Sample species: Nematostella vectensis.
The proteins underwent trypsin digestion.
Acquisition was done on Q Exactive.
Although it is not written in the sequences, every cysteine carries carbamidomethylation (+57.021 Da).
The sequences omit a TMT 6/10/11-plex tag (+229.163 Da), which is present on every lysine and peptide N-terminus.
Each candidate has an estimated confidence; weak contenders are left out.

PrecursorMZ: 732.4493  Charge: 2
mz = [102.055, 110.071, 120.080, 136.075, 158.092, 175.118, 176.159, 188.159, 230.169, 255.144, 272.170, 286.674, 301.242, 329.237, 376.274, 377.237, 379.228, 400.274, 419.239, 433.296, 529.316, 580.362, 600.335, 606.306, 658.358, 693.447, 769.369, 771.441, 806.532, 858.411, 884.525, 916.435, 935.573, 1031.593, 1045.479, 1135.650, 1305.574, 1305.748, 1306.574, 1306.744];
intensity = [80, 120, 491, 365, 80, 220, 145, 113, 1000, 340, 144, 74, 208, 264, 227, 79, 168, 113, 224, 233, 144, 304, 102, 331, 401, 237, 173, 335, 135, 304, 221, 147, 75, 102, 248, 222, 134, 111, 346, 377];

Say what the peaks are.
m/z 376.274: y1 +K
m/z 433.296: y2 +G
m/z 580.362: y3 +F
m/z 693.447: y4 +I
m/z 806.532: y5 +I
m/z 935.573: y6 +E
m/z 1135.650: y8 +AE
m/z 329.237: b1 +V
m/z 400.274: b2 +A
m/z 529.316: b3 +E
m/z 658.358: b4 +E
m/z 771.441: b5 +I
m/z 884.525: b6 +I
m/z 1031.593: b7 +F
m/z 301.242: a1
m/z 102.055: imm E
m/z 120.080: imm F
m/z 230.169: intact tag

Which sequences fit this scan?
1. VAEEIIFGK, probability 99%

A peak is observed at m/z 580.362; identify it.
Assignment for m/z 580.362: y3, i.e. the last 3 residues (FGK), charge 1+.

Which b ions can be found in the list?
b1, b2, b3, b4, b5, b6 and b7.

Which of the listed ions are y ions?
y1, y2, y3, y4, y5, y6 and y8.